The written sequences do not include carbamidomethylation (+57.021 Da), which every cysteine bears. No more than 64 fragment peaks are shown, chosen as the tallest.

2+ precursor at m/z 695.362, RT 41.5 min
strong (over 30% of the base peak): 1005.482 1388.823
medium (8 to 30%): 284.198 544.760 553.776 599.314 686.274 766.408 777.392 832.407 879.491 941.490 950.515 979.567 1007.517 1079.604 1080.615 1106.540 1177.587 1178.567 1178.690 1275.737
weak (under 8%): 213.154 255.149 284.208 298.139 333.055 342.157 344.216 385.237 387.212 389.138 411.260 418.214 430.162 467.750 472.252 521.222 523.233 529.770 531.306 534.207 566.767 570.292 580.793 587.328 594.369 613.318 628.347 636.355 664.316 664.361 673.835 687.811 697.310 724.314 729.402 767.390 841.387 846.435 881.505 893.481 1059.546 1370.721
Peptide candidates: {"VIATPDM[Oxidation]MALVGR": 0.45, "VIATPDMM[Oxidation]ALVGR": 0.45}
Protein match: Large ribosomal subunit protein uL1 (rplA, B8H0P3) | Residues: 112-124 | Organism: Caulobacter vibrioides
Assigned peaks, assuming the first:
284.20  b3
385.24  b4
544.76  y10-18^2+
553.78  y10^2+
941.49  y9-64
1005.48  y9
1106.54  y10
1177.59  y11
Probably co-isolated: IPVTVLTGYLGAGK, charge 2, m/z 694.91; its peaks: b4 411.26, y8 766.41, y12 1178.69, y13 1275.74

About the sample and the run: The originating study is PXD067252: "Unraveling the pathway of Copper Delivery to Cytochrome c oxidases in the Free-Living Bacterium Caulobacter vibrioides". The sample was sourced from Caulobacter vibrioides NA1000. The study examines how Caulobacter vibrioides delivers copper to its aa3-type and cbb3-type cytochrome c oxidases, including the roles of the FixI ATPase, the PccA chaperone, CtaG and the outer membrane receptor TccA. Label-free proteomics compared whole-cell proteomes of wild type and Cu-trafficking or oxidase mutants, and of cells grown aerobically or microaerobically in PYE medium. Sample conditions: strain: NA1000; material: whole cells. Digestion of the proteins employed trypsin. Analysis was carried out on timsTOF Pro.